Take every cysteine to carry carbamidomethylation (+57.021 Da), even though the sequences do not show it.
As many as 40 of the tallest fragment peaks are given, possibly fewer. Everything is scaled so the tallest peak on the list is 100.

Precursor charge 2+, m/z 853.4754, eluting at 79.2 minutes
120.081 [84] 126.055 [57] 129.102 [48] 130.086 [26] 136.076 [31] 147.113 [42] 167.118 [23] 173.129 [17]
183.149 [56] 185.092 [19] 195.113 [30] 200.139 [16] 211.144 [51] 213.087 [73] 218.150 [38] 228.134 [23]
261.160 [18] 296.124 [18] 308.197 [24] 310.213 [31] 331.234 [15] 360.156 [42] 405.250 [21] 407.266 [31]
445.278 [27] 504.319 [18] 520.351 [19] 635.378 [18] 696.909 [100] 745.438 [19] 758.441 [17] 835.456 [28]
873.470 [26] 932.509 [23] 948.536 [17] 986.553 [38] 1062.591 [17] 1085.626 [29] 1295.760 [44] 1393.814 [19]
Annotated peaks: 147.11 (y1), 218.15 (y2), 331.23 (y3), 445.28 (y4), 758.44 (y7), 873.47 (y8), 986.55 (y9), 1085.63 (y10), 1295.76 (y12), 696.91 (y13++), 745.44 (y14++), 129.10 (y1-H2O), 130.09 (y1-NH3), 200.14 (y2-H2O), 296.12 (b3-H2O), 308.20 (int PPI), 310.21 (int PIV), 405.25 (int PPPI), 407.27 (int PPIV), 504.32 (int PPPIV), 520.35 (int PPIVI), 635.38 (int PPIVID)
Proposed peptide: DTPPPIVIDEAINLAK (confidence 99%)
PTMs: none; Chemical formula: C77H128N18O25; Precursor mass error: +3.8 ppm; Matched intensity: 52%; Organism: Treponema denticola

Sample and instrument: Species of origin: Treponema denticola ATCC 35405. SDS-PAGE for 6 min, in-gel trypsin digestion, Orbitrap (Q Exactive) LC-MS/MS, label-free quantification with MaxQuant. Peptides were produced with trypsin as the protease. Instrument: Q Exactive; fragmentation: HCD.